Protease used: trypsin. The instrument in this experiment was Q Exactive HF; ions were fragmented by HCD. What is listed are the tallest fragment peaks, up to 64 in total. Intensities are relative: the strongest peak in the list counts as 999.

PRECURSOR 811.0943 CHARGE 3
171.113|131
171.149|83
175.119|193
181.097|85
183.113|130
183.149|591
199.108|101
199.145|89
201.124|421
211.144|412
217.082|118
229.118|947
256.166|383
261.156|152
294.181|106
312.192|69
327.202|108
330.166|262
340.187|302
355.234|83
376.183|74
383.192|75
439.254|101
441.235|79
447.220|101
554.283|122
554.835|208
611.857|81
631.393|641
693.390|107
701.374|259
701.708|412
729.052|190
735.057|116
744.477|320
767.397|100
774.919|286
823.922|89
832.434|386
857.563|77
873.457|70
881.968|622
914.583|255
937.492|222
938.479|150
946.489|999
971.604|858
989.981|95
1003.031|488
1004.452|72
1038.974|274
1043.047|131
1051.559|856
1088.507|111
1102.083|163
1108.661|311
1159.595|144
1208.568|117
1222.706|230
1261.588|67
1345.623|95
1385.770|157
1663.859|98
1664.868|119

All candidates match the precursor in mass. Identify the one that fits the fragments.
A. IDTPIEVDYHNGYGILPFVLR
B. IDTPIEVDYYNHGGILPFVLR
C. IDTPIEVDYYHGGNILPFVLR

Answer: B

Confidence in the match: firm
Peak labels: 946.49 -> y(16)²⁺ | 229.12 -> b(2) | 971.60 -> y(9) | 1051.56 -> y(18)²⁺ | 631.39 -> y(5) | 881.97 -> y(15)²⁺ | 183.15 -> PI-CO internal | 1003.03 -> y(17)²⁺ | 201.12 -> a(2) | 211.14 -> PI internal | 701.71 -> y(18)³⁺ iso1 | 832.43 -> y(14)²⁺ | 744.48 -> y(6) | 1108.66 -> y(10) | 340.19 -> PIE internal | 774.92 -> y(13)²⁺ | 330.17 -> b(3) | 701.37 -> y(18)³⁺ | 914.58 -> y(8) | 1222.71 -> y(11) | 937.49 -> y(16)-H2O²⁺ | 554.84 -> y(10)²⁺ | 175.12 -> y(1) | 1102.08 -> y(19)²⁺ | 1385.77 -> y(12) | 1159.60 -> y(20)²⁺ | 171.11 -> GI internal | 1043.05 -> y(18)-NH3²⁺ | 554.28 -> PIEVD internal | 1664.87 -> y(14) iso1 | 217.08 -> DT internal | 735.06 -> y(19)³⁺ | 693.39 -> y(12)²⁺ | 294.18 -> TPI-H2O internal | 199.11 -> TP internal | 439.25 -> PIEV internal | 1663.86 -> y(14) | 823.92 -> y(14)-NH3²⁺ | 181.10 -> TP-H2O internal | 611.86 -> y(11)²⁺ | 441.24 -> TPIE internal | 857.56 -> y(7) | 873.46 -> y(15)-NH3²⁺ | 312.19 -> TPI internal